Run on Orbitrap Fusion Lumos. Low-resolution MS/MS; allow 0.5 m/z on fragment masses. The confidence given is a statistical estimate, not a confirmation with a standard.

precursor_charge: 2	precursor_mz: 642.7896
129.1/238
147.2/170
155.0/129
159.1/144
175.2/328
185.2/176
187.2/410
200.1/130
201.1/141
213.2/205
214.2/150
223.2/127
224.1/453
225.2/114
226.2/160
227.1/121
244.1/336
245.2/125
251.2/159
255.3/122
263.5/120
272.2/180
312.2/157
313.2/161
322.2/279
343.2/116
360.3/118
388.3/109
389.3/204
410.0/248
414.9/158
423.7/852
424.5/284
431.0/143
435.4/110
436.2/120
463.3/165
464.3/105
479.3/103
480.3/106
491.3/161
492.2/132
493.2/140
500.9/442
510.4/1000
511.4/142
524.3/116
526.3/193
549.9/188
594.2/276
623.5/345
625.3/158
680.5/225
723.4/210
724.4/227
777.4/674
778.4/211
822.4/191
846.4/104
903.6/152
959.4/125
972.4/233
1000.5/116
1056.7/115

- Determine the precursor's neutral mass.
  Multiplying (m/z − 1.00728) by 2 gives a neutral mass of 1283.565 Da.

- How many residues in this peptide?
  12 residues in total.

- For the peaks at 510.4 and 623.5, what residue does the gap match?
  Delta = 113.1; match: leucine or isoleucine (L/I) (residue mass 113.1).

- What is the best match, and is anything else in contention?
  GEPGS(+79.97)PGLPTHR
Confidence: almost certain, 99%

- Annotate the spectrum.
  159.1: a2
175.2: y1
187.2: b2
312.2: y2
313.2: a4
389.3: y7²⁺
423.7: y8-H3PO4²⁺
480.3: a5
500.9: y10-H3PO4²⁺
510.4: y4
511.4: y4 isotope
549.9: y10²⁺
623.5: y5
680.5: y6
777.4: y7
778.4: y7 isotope
846.4: y8-H3PO4
903.6: y9-H3PO4
1000.5: y10-H3PO4

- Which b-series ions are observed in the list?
  b2.

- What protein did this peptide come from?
  Rho GTPase-activating protein 22 (Arhgap22, Q8BL80), residues 383 to 394.

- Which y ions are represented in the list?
  y1, y2, y4, y5, y6, y7 and y10.

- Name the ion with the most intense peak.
  The signal at m/z 510.4 corresponds to y4, namely the last 4 residues (PTHR), charge 1+.